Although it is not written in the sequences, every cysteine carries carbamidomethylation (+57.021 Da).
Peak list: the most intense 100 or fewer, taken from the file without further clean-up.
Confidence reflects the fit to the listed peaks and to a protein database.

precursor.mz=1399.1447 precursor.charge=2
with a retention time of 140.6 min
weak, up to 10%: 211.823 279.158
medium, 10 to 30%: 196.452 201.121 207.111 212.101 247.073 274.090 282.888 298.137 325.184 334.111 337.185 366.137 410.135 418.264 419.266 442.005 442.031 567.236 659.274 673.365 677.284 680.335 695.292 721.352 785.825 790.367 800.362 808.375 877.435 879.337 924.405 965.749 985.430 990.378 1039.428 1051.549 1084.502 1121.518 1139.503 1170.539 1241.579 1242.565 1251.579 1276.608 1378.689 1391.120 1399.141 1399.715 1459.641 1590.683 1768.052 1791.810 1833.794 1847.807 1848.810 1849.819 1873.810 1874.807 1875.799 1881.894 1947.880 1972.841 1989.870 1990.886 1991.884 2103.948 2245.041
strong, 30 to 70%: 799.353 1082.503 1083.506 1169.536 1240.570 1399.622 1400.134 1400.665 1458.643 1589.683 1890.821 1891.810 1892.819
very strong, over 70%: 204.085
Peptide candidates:
- SFSSQSAIVGSR(+0.98)MSMASPSVGSMFMAR (0.40)
Neutral mass: 2796.275 Da
Fragment ions:
207.111	a2
677.284	b7-H2O
695.292	b7
790.367	b8-H2O
799.353	y7
800.362	y7 iso1
808.375	b8
1082.503	y10
1083.506	y10 iso1
1084.502	y10 iso2
1169.536	y11
1170.539	y11 iso1
1240.570	y12
1241.579	y12 iso1
1458.643	y14
1459.641	y14 iso1
1589.683	y15
1590.683	y15 iso1
1833.794	y17
1890.821	y18
1891.810	y18 iso1
1892.819	y18 iso2
1972.841	y19-NH3
1989.870	y19
1990.886	y19 iso1
1991.884	y19 iso2

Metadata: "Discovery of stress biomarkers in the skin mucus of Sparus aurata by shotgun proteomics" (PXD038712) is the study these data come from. In terms of species, the sample is from Sparus aurata. Enzyme: trypsin. Data were collected on Q Exactive.